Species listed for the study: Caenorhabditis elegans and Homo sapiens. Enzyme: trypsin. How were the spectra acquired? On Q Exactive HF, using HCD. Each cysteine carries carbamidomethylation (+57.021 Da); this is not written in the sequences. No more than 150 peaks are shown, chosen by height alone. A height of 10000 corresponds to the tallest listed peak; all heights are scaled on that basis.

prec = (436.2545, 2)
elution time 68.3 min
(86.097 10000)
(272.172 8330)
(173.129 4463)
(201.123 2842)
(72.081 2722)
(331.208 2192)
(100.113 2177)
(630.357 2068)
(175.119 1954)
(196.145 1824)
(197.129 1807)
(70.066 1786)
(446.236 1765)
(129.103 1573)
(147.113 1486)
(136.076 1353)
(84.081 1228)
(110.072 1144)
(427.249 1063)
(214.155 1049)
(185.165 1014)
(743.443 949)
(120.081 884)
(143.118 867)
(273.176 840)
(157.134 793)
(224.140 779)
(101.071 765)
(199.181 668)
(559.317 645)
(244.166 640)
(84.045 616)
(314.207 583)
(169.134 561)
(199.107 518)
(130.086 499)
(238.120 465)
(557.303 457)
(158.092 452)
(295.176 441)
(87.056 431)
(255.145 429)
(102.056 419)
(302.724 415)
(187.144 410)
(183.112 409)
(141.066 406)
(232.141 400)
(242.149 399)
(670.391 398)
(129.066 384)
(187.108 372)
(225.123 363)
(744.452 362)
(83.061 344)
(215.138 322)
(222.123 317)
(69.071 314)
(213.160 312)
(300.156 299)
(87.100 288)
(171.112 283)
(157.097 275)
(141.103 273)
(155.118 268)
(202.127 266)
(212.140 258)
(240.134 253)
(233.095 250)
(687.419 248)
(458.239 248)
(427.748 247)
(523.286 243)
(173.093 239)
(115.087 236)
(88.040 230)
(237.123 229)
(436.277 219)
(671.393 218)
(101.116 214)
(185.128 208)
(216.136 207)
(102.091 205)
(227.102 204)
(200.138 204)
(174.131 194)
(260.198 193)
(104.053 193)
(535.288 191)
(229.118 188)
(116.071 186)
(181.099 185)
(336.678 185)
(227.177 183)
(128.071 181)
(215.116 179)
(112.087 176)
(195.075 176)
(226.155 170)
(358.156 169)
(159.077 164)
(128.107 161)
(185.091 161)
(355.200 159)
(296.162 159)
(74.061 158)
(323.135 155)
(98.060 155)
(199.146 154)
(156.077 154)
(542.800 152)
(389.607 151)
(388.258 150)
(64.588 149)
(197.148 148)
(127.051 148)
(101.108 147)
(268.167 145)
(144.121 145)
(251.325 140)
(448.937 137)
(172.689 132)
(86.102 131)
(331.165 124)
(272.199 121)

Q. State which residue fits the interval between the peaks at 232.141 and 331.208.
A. The peaks are 99.067 apart, matching valine (V) with residue mass 99.068.

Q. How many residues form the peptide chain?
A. Its length is 8 residues.

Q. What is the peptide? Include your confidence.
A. QLAIDVGR - confident, 99%

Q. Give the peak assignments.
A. imm(V) 72.081; imm(Q-17) 84.045; imm(L/I) 86.097; imm(L/I) isotope 87.100; imm(D) 88.040; a1 101.071; imm(R-17) 112.087; y1-17 158.092; y1 175.119; a2 214.155; y2-17 215.116; b2-18 224.140; b2-17 225.123; y2 232.141; b2 242.149; b3-18 295.176; b3-17 296.162; int. AID 300.156; y3 331.208; precursor-18^2 427.249; precursor-18^2 isotope 427.748; y4 446.236; b5-18 523.286; y5 559.317; y6 630.357; y7 743.443; y7 isotope 744.452

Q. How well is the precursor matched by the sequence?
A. The calculated m/z comes out at 436.2534, for an error of +2.4 ppm.